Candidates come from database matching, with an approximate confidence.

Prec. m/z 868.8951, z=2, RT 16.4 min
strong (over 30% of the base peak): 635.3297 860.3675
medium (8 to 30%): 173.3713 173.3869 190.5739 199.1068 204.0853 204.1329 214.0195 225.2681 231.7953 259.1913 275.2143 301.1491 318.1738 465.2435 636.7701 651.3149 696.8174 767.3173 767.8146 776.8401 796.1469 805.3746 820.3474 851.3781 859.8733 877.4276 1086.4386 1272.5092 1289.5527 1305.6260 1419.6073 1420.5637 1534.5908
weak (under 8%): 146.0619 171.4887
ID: PSSC(cam)SANRPEWFNGK, 0.99
Mods: carbamidomethylation on C4
Formula: C74H109N23O24S
Calculated monoisotopic mass: 1735.7737 Da
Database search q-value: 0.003
Precursor neutral mass: 1735.776 Da
Fragment ions:
204.1329  y2
318.1738  y3
465.2435  y4
651.3149  y5
877.4276  y7
1305.6260  y11
776.8401  y13²⁺
820.3474  y14²⁺
860.3675  b8
1086.4386  b10
1272.5092  b11
636.7701  b11²⁺
1419.6073  b12
767.3173  b13²⁺
301.1491  y3-NH3
859.8733  p-H2O²⁺
767.8146  b13²⁺ 13C

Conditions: Digest: trypsin. The measurements used LTQ Orbitrap Velos as the mass spectrometer and HCD for fragmentation.